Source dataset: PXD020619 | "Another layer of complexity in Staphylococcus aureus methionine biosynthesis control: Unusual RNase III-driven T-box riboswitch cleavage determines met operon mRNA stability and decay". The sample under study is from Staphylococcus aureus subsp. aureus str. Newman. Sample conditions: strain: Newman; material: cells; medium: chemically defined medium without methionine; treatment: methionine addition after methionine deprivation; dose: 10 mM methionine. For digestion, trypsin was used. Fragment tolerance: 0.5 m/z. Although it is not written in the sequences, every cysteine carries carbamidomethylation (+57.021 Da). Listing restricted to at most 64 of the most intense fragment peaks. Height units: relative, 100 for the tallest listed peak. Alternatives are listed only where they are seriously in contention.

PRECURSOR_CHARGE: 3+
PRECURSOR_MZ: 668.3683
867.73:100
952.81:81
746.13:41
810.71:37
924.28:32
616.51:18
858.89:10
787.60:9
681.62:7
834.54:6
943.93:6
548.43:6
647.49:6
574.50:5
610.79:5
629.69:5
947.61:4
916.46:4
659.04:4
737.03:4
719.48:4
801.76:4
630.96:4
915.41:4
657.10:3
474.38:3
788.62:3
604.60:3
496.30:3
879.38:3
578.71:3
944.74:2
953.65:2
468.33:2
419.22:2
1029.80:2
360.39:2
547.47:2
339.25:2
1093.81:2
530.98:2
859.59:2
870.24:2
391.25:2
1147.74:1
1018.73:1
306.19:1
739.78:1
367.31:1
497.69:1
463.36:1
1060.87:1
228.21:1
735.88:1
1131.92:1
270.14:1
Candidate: VGLNEETLSILDTEITKK
Match probability: 0.99
PTMs: none
Elemental formula: C87H151N21O32
Precursor mass error: -0.2 ppm
Share of listed intensity explained: 78%
Backbone bonds with an ion: 11 of 17
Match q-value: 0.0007
Protein: HPr kinase/phosphorylase (hprK, A6QF68)
Organism: Staphylococcus aureus
Measured neutral mass: 2002.083 Da
Matched peaks:
ion	m/z
y8^2	474.38
b5-NH3	496.30
y10^2	574.50
y16^3	616.51
y11^2	630.96
y12^2	681.62
y6	719.48
y13-H2O^2	737.03
y13^2	746.13
y14^2	810.71
y7	834.54
y15-H2O^2 or y15-NH3^2	858.89
y15^2	867.73
y16^2	924.28
y8	947.61
y17^2	952.81
y10	1147.74